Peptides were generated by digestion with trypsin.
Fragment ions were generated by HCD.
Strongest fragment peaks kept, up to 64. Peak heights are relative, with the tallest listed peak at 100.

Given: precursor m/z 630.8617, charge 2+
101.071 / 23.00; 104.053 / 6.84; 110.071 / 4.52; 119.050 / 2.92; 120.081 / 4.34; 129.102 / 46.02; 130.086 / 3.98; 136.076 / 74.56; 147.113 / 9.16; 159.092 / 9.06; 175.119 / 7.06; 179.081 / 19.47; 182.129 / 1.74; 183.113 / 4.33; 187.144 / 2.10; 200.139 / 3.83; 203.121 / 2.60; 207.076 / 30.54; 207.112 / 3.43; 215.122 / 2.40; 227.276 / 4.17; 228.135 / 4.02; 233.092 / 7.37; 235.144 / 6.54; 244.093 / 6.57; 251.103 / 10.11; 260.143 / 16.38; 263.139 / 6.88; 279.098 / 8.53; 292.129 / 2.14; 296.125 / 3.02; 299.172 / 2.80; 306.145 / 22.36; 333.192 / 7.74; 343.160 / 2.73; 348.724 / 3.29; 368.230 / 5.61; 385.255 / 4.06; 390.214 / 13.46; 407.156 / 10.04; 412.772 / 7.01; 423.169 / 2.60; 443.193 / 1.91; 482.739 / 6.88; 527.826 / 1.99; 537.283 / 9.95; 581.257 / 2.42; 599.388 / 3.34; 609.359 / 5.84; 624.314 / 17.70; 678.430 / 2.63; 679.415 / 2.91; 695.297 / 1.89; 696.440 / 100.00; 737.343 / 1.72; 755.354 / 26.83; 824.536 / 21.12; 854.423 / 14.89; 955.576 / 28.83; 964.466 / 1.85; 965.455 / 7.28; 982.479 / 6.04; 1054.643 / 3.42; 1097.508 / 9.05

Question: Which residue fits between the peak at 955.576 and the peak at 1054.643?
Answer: gap=99.067; residue=valine (V); residue mass=99.068

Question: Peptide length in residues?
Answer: It has 10 residues.

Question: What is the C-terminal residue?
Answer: Residue: arginine (R).

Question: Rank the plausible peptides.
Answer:
1. (carb)-YVMKPTLPIR: 90%

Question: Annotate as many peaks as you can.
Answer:
104.053  imm(M)
136.076  imm(Y)
175.119  y1
179.081  a1
207.076  b1
260.143  internal-MK
306.145  b2
348.724  y6^2
368.230  y3-NH3
385.255  y3
412.772  y7^2
527.826  y9^2
599.388  y5
678.430  y6-H2O
679.415  y6-NH3
696.440  y6
824.536  y7
955.576  y8
1054.643  y9

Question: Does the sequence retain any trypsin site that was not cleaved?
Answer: Zero.

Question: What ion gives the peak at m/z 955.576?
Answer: m/z 955.576 corresponds to y8, i.e. the last 8 residues (MKPTLPIR), charge 1+.

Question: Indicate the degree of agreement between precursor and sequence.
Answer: Compared with the calculated m/z (630.8603), the error amounts to +2.2 ppm.

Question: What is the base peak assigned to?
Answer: The peak at m/z 696.440 belongs to y6, i.e. the last 6 residues (PTLPIR), charge 1+.